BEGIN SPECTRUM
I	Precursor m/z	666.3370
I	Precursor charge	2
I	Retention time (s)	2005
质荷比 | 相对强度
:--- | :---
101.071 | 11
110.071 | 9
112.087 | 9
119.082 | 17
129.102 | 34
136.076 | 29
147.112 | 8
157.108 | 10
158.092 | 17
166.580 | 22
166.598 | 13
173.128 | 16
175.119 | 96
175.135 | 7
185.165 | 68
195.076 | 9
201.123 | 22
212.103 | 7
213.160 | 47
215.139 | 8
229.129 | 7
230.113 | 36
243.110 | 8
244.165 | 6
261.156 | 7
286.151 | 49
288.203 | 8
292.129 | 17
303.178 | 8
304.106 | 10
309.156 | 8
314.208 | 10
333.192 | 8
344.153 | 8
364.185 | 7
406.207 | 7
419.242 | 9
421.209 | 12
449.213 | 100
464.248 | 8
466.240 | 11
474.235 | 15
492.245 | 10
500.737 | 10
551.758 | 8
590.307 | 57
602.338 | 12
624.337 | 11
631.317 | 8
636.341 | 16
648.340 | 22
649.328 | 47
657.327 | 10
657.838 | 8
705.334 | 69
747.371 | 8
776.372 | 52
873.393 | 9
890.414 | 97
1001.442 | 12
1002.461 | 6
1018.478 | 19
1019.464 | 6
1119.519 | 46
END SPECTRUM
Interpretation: VLTQDANGNMIR (prob. 0.90)
Formula: C54H94N18O19S
Share of listed intensity explained: 40%
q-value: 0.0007
Observed mass: 1330.659 Da
Fragment ions: imm(Q) 101.071, imm(R-NH3) 112.087, y1-H2O+ 157.108, y1-NH3+ 158.092, y1+ 175.119, a2+ 185.165, b2+ 213.160, int ANG 243.110, y2+ 288.203, b3+ 314.208, y3+ 419.242, y9-H2O++ 500.737, y5+ 590.307, y8-NH3+ 873.393, y8+ 890.414, y9-NH3+ 1001.442, y9+ 1018.478, y10+ 1119.519

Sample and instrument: Biological source: Maribacter sp. MAR_2009_72. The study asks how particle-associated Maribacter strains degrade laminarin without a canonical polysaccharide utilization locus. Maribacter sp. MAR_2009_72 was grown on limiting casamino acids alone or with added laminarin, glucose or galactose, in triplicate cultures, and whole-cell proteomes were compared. Sample details: strain: MAR_2009_72 (DSM 29384); material: cells; medium: HaHa_100V with 0.3 g/L casamino acids; treatment: galactose; dose: 2 g/L; time: harvest at OD600 0.25. Digestion: trypsin. Tandem mass spectra were obtained on Q Exactive HF by means of HCD fragmentation.